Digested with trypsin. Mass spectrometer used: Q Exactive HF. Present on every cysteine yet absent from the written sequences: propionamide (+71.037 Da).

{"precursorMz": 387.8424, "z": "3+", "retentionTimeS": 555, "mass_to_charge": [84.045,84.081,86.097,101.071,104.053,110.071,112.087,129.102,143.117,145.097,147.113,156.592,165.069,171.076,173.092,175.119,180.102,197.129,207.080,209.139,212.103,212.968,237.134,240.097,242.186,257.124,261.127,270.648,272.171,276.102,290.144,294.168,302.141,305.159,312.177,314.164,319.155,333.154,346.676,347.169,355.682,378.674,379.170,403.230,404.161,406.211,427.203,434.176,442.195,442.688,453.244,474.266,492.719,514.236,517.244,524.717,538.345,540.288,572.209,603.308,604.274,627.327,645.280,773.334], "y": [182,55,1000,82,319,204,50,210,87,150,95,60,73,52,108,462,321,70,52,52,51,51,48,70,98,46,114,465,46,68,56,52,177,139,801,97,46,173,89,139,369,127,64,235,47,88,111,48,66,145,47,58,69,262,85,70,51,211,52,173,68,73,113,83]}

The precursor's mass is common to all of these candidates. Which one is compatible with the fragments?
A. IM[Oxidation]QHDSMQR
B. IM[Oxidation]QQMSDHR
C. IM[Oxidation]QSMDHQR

IM[Oxidation]QQMSDHR, choice B.

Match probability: 99%
Interpreted peaks:
175.119 y1+
312.177 y2+
156.592 y2++
427.203 y3+
514.236 y4+
645.280 y5+
773.334 y6+
524.717 y8++
261.127 b2+
517.244 b4+
294.168 y2-H2O+
442.195 y7-H2O++
442.688 y7-NH3++
492.719 y8-CH4SO++
197.129 b2-CH4SO+
453.244 b4-CH4SO+
257.124 int QQ
276.102 int M[Oxidation]Q
404.161 int M[Oxidation]QQ
84.045 Q-NH3 immonium
86.097 L/I immonium
101.071 Q immonium
104.053 M immonium
110.071 H immonium
112.087 R-NH3 immonium